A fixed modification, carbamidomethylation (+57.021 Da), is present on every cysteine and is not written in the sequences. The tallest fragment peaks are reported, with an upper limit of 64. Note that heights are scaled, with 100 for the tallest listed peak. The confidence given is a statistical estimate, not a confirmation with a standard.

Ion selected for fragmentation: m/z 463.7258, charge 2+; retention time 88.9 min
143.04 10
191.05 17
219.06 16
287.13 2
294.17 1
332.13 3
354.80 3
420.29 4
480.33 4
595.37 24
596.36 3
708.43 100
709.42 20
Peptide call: SMIDWFK
Confidence: 99%
Mods: none
Mass error: +0.3 ppm
Matched intensity: 94%
Bond coverage: 5 of 6
Source protein: Uncharacterized protein (mhp313, Q600Z0)
Position in protein: 297-303
Residues whose order the peaks leave open: F6-K7
Labelled peaks: 191.05 a2 | 219.06 b2 | 294.17 y2 | 332.13 b3 | 354.80 y5++ | 420.29 y6++ | 480.33 y3 | 595.37 y4 | 596.36 y4 isotope | 708.43 y5 | 709.42 y5 isotope

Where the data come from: Organisms in this study: Mesomycoplasma hyopneumoniae 232 and Mycoplasma feriruminatoris. The digest was prepared with trypsin. Mass spectrometer LTQ Orbitrap Velos, fragmentation CID. MS2 resolution: low (0.5 m/z tolerance).